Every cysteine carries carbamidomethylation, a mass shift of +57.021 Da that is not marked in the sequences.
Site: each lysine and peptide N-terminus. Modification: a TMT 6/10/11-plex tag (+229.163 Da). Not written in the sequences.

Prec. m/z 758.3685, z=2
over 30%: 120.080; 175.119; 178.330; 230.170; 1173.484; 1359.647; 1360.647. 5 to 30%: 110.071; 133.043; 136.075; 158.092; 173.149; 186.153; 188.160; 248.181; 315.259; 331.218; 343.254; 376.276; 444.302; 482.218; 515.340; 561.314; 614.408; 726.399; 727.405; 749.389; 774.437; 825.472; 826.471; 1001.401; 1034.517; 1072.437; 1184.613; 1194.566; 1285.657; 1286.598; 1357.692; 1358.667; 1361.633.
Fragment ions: y1 +R 175.119 | y3 +CF 482.218 | y7 1001.401 | y8 +A 1072.437 | y9 +T 1173.484 | b1 +L 343.254 | b2 +T 444.302 | b3 +A 515.340 | b4 +V 614.408 | b5 +C 774.437 | b7 +ME 1034.517 | y1-NH3 158.092 | a1 315.259 | immonium F 120.080 | immonium C(cam) 133.043 | cleaved tag 230.170
Candidate peptides:
- LTAVCMECFR | 99%
Modifications: only the fixed ones | Elemental formula: C61[13C]4H107N16[15N]O18S3 | Error: -1.5 ppm | Matched intensity: 52% | Backbone bonds with an ion: 7 of 9 | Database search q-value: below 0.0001 | Source protein: Thymidine kinase, cytosolic (TK1, P04183) | Organism: Homo sapiens | Precursor neutral mass: 1514.722 Da | Order not fixed by the main ion series: M6-E7, C8-F9

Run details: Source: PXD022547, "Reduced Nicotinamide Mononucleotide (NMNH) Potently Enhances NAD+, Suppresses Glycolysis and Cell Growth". Organism(s): Homo sapiens. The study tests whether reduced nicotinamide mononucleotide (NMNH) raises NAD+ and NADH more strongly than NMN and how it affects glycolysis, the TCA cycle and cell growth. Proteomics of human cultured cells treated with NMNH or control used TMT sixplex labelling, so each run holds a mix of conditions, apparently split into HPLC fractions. Recorded for this sample: material: cultured cells. Protease used: trypsin. Instrument: Orbitrap Fusion Lumos; fragmentation: HCD.